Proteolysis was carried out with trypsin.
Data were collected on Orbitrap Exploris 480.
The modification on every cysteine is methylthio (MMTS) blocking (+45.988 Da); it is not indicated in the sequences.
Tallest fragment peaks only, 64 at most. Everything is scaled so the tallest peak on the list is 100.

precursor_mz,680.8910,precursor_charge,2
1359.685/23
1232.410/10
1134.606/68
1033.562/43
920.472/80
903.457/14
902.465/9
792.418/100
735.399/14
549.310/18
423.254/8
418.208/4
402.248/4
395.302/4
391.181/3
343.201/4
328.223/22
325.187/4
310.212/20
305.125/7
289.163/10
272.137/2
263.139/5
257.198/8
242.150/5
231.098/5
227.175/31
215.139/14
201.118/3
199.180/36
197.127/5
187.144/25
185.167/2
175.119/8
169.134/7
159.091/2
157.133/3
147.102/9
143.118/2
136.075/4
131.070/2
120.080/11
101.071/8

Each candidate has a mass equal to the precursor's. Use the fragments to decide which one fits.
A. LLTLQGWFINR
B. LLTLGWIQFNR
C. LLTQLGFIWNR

Candidate A: LLTLQGWFINR. Matched b and y ions per candidate: 11 for A, 7 for B and 8 for C.

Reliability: 99%
Peak annotations: 792.418 [y6] | 920.472 [y7] | 1134.606 [y9] | 1033.562 [y8] | 199.180 [a2] | 227.175 [b2] | 187.144 [internal LT-CO] | 328.223 [b3] | 310.212 [b3-H2O] | 549.310 [y4] | 903.457 [y7-NH3] | 735.399 [y5] | 215.139 [internal LT] | 120.080 [imm. F] | 289.163 [y2] | 175.119 [y1] | 101.071 [imm. Q] | 197.127 [internal LT-H2O] | 242.150 [internal LQ] | 402.248 [y3] | 272.137 [y2-NH3] | 159.091 [imm. W]